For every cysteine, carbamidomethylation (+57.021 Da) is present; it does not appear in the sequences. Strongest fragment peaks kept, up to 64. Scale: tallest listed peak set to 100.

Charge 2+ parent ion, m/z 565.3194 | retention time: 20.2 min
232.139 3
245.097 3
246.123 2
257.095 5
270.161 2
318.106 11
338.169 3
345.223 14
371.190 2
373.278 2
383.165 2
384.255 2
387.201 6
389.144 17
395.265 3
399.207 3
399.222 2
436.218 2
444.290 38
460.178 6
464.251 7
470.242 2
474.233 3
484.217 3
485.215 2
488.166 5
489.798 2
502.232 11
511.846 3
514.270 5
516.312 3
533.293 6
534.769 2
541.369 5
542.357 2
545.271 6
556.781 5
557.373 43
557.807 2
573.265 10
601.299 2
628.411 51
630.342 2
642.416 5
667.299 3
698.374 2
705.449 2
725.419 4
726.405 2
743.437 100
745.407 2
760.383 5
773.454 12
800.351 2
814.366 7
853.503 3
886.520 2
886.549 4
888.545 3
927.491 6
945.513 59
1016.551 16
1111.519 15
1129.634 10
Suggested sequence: LAW(+15.99)DAIVLGR
Conf.: 90%
Modified residues: oxidation on W3; Calculated mass: 1128.6291 Da; Observed mass: 1128.624 Da; Stretches of unproven order: G9-R10
Peaks accounted for: 743.44 -> y7, 945.51 -> y8, 628.41 -> y6, 557.37 -> y5, 444.29 -> y4, 389.14 -> internal AW(+15.99)D, 1016.55 -> y9, 345.22 -> y3, 502.23 -> b4, 318.11 -> internal W(+15.99)D, 1129.63 -> p, 573.27 -> b5, 464.25 -> y8-18^2, 927.49 -> y8-18, 545.27 -> a5, 387.20 -> b3, 460.18 -> internal AW(+15.99)DA, 484.22 -> b4-18, 474.23 -> a4, 232.14 -> y2, 399.22 -> internal DAIV, 726.41 -> y7-17

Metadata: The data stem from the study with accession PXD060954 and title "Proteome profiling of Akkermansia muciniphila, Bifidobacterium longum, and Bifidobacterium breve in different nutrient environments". This sample is of Akkermansia muciniphila ATCC BAA-835 origin. Sample details: strain: ATCC BAA-835; treatment: monoculture; medium: BHI base medium; material: cell pellet; time: 24 h. Cleaved with trypsin. Analysis was carried out on timsTOF Pro.